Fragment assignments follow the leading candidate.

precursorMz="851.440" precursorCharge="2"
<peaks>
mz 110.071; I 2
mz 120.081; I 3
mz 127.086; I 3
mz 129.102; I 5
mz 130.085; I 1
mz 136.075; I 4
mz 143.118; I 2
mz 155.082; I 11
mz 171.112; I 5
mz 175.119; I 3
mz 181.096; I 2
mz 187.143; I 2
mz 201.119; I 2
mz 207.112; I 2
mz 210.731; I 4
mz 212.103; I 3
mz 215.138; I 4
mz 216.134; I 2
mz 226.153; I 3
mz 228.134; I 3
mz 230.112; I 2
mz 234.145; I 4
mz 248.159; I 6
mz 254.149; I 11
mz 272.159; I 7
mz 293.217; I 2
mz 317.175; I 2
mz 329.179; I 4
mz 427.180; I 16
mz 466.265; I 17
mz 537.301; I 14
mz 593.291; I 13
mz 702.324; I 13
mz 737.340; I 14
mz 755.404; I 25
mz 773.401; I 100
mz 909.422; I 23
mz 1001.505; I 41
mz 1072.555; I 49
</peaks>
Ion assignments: 234.15 is y(2) +SK, 773.40 is y(7), 1001.51 is y(9) +DI, 1072.56 is y(10) +A, 171.11 is b(2) +VA, 272.16 is b(3) +T, 129.10 is y(1)-H2O, 130.09 is y(1)-NH3, 216.13 is y(2)-H2O, 755.40 is y(7)-H2O, 593.29 is y(11)-H2O++, 254.15 is b(3)-H2O, 143.12 is a(2), 187.14 is internal-TL-CO, 215.14 is internal-TL, 228.13 is internal-LN, 329.18 is internal-TLN, 427.18 is internal-PDVD
Likeliest peptide: VATLNMADIPDVDLSK
ID confidence: 0.90
Theoretical neutral mass: 1700.8655 Da
Explained intensity: 68%
Cleavages seen: 6 of 15
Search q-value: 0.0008
Observed mass: 1700.865 Da
Order not fixed by the main ion series: V1-A2, L4-M6, D8-I9, P10-L14, S15-K16

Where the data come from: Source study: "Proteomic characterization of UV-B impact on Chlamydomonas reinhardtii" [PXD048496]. Sample organism: Chlamydomonas reinhardtii. Experimental condition: material: cells, membrane-enriched pellet; treatment: UV-B; time: 16 h; medium: High Salt Medium. Cleaved with trypsin. Run on Q Exactive HF.